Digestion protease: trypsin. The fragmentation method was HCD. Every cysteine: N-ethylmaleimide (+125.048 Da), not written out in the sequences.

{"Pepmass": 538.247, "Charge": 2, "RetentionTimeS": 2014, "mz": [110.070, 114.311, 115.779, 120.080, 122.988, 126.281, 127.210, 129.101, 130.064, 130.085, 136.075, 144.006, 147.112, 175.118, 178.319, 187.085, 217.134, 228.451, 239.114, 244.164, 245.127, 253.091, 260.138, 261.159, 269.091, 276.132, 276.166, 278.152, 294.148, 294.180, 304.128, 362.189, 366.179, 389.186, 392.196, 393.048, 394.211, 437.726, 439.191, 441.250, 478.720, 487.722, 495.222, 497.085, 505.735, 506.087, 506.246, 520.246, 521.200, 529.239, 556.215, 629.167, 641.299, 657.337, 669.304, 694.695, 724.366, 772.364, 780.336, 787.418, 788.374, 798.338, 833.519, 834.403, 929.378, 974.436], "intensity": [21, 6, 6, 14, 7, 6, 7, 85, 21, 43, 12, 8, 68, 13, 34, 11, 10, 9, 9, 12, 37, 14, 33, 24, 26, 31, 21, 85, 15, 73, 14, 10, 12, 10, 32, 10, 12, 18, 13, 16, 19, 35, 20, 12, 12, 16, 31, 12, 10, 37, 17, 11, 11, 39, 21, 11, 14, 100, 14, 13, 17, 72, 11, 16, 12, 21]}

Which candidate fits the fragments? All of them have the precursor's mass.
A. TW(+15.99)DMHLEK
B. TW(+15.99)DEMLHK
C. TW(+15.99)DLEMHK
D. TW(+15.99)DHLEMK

Candidate D, TW(+15.99)DHLEMK.

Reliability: very likely, 90%
Annotation: 110.070: immonium H, 129.101: y1-H2O+, 130.085: y1-NH3+, 147.112: y1+, 253.091: internal-DH, 276.132: a2+, 278.152: y2+, 304.128: b2+, 389.186: y3-H2O+, 478.720: y7-H2O++, 487.722: y7++, 529.239: precursor-H2O++, 556.215: b4+, 657.337: y5+, 772.364: y6+, 798.338: b6+, 929.378: b7+, 974.436: y7+